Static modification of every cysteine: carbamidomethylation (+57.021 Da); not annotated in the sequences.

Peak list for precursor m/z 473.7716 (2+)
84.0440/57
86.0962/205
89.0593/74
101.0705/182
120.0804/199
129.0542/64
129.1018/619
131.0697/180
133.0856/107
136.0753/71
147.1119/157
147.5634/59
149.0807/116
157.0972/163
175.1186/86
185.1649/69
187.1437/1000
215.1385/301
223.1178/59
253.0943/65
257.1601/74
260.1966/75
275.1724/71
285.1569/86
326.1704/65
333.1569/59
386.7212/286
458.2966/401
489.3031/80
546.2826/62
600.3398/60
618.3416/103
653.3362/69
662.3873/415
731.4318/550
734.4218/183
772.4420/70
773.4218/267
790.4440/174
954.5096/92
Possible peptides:
  GVQGFPTIK | 99%
Modified residues: none
Chemical formula: C44H71N11O12
Precursor error: +0.3 ppm
Share of listed intensity explained: 68%
Bond coverage: 5 of 8
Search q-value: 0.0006
Protein match: Protein disulfide-isomerase A6 (PDIA6, Q15084)
Residues: 94-102
Measured neutral mass: 945.529 Da
Termini: one end was not made by the enzyme
Order not fixed by the main ion series: G1-V2, G4-F5, P6-T7
What each peak is:
187.14  internal TI-28
129.10  a2
662.39  y6
458.30  y4
215.14  internal TI
386.72  y7-18^2+
773.42  y7-17
86.10  Imm-L/I
120.08  Imm-F
101.07  Imm-Q
790.44  y7
157.10  b2
147.11  y1
285.16  b3
260.20  y2
257.16  a3
772.44  y7-18
333.16  internal QGF
84.04  Imm-Q-17

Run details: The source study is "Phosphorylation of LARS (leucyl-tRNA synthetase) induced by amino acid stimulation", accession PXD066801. Biological source: Homo sapiens. Sample conditions: strain: HEK293T; material: cells; genotype: overexpression of FLAG-tagged LARS; extract: anti-FLAG affinity purification, in-gel digest of LARS band. Proteolytic enzyme: trypsin. Tandem mass spectra were obtained on Orbitrap Eclipse.